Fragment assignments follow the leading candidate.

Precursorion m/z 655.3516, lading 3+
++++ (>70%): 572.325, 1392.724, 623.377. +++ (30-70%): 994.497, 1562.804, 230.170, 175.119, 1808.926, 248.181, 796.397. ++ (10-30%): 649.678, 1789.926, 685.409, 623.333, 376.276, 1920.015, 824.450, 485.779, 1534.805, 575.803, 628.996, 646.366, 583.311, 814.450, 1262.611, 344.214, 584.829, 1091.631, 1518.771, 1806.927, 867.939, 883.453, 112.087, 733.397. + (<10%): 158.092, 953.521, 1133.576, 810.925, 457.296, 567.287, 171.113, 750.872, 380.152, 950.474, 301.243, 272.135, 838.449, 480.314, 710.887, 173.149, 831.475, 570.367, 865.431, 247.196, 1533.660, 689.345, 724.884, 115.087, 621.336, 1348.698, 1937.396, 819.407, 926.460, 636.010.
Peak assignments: nothing assigned
Top hit: no reliable match
Precursor neutral mass: 1963.033 Da

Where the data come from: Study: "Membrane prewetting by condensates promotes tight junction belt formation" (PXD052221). Organism of origin: Canis lupus familiaris. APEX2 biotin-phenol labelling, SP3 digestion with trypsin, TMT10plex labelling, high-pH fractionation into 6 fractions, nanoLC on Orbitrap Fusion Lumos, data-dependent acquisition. Recorded for this sample: strain: MDCK-II. The enzyme used for digestion was trypsin. MS/MS acquired on Orbitrap Fusion Lumos.